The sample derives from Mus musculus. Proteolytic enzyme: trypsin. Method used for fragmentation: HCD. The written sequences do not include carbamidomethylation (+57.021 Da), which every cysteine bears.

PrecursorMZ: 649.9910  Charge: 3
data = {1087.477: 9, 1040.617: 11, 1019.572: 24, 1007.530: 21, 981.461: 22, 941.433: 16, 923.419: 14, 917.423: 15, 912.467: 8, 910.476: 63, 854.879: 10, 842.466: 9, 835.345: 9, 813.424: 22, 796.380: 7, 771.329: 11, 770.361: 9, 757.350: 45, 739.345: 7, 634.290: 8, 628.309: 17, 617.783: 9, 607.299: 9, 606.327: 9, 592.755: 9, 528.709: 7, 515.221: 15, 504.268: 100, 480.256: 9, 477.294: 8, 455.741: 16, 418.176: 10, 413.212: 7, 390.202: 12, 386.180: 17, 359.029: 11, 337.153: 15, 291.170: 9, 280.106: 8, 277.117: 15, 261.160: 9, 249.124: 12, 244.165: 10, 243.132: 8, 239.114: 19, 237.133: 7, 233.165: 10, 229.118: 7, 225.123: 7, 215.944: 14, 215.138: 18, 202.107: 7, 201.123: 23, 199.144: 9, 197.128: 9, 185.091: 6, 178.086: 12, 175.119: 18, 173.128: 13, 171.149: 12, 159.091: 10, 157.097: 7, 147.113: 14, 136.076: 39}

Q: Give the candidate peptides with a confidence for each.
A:
- THFELEPSPPYGLGFTR	99%

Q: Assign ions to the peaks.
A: 136.076 (Y immonium), 157.097 (internal PS-CO), 175.119 (y(1)), 185.091 (internal PS), 215.138 (internal EL-CO), 225.123 (internal EL-H2O), 239.114 (b(2)), 243.132 (internal EL), 249.124 (internal FT), 277.117 (internal FE), 386.180 (b(3)), 390.202 (internal FEL), 455.741 (y(8)^2), 480.256 (y(4)), 504.268 (y(9)^2), 515.221 (b(4)), 628.309 (b(5)), 739.345 (b(6)-H2O), 757.350 (b(6)), 813.424 (y(7)), 910.476 (y(8)), 923.419 (b(8)-H2O), 941.433 (b(8)), 1007.530 (y(9))